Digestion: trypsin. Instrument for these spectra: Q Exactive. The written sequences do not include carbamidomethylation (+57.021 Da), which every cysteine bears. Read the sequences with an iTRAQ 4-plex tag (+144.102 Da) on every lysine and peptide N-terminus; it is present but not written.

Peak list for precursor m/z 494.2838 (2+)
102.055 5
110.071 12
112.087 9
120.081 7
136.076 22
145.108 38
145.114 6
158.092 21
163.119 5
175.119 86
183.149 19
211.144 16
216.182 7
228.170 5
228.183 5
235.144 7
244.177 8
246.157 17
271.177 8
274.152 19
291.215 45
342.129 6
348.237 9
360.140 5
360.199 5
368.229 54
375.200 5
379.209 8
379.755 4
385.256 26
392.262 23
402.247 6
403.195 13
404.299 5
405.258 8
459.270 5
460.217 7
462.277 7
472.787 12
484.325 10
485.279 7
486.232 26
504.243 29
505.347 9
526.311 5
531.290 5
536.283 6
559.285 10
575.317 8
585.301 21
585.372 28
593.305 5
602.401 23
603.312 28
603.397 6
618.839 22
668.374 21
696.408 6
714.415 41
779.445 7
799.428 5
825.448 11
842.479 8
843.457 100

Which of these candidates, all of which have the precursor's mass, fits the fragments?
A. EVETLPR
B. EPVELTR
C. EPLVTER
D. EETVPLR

Candidate D: EETVPLR. Matched b and y fragment ions: 5 for A, 3 for B, 3 for C and 9 for D.

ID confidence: 99%
Annotated peaks: 102.055: E immonium, 112.087: R-NH3 immonium, 145.108: cleaved tag, 158.092: y1-NH3, 175.119: y1, 183.149: PL-CO internal, 211.144: PL internal, 246.157: a1, 271.177: y2-NH3, 274.152: b1, 368.229: y3-NH3, 375.200: a2, 385.256: y3, 403.195: b2, 484.325: y4, 485.279: p-H2O^2, 486.232: b3-H2O, 504.243: b3, 575.317: a4, 585.301: b4-H2O, 585.372: y5, 603.312: b4, 696.408: y6-H2O, 714.415: y6